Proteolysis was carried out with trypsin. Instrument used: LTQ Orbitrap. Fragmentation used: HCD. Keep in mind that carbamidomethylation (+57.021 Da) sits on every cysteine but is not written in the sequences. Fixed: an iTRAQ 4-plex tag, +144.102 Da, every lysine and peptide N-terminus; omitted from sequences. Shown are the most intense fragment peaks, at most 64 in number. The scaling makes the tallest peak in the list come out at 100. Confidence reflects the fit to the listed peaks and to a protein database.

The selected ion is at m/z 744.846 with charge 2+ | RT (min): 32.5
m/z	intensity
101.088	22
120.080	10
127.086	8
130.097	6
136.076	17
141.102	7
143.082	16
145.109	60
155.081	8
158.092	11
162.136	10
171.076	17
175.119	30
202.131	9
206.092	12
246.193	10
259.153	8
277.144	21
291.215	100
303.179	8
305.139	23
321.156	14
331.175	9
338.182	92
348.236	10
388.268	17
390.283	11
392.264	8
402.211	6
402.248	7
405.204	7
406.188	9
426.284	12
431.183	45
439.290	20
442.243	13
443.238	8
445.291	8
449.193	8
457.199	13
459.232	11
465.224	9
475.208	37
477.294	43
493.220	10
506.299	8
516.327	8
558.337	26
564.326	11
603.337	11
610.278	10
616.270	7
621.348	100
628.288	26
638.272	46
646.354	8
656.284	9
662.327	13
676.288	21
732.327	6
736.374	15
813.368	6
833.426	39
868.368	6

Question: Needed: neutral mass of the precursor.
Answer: Neutral mass: 1487.677 Da; formula: (m/z − 1.00728) × 2.

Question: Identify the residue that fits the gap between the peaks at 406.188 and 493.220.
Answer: The gap is 87.032, which matches serine (S), residue mass 87.032.

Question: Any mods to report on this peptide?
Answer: No, nothing to report.

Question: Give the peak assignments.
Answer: 291.215 y1 +K, 477.294 y2 +W, 564.326 y3 +S, 621.348 y4 +G, 736.374 y5 +D, 833.426 y6 +P, 305.139 b1 +C, 406.188 b2 +T, 493.220 b3 +S, 656.284 b4 +Y, 868.368 b6 +PD, 603.337 y4-H2O, 475.208 b3-H2O, 638.272 b4-H2O, 277.144 a1, 465.224 a3, 628.288 a4, 136.076 immonium Y, 145.109 intact tag

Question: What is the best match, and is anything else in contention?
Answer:
1. CTSYPDGSWK: 90%

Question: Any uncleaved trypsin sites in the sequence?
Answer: Count: 0.